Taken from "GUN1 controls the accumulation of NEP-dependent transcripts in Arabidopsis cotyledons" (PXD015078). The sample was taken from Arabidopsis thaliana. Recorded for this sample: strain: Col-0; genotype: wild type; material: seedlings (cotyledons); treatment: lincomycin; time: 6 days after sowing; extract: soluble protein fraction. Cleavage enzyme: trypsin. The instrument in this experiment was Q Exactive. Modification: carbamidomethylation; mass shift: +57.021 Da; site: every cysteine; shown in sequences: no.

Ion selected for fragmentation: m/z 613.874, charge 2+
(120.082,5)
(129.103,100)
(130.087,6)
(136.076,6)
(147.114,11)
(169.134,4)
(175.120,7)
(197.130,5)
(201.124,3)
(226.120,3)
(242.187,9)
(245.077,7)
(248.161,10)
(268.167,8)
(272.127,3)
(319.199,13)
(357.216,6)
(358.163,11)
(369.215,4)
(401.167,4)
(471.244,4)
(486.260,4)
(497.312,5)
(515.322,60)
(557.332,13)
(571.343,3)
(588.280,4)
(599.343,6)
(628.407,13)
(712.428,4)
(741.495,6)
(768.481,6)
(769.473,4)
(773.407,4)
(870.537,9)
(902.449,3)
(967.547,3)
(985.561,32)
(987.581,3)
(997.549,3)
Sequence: LKDEIIPVATK
Reliability: 99%
Modified residues: none; Formula: C56H99N13O17; Theoretical neutral mass: 1225.7282 Da; Matched intensity: 85%; Bond coverage: 9 of 10; Precursor neutral mass: 1225.733 Da; Order not shown by the fragments: P7-V8
Fragment matches: 129.103 -> y1-H2O, 515.322 -> y5, 985.561 -> y9, 557.332 -> y10++, 319.199 -> y3, 628.407 -> y6, 358.163 -> internal DEI, 147.114 -> y1, 248.161 -> y2, 242.187 -> b2, 870.537 -> y8, 268.167 -> internal PVA, 245.077 -> internal DE, 741.495 -> y7, 130.087 -> y1-NH3, 599.343 -> b5, 357.216 -> b3, 497.312 -> y5-H2O, 197.130 -> internal PV, 369.215 -> internal PVAT, 712.428 -> b6, 471.244 -> internal DEII, 486.260 -> b4, 169.134 -> internal PV-CO, 967.547 -> y9-H2O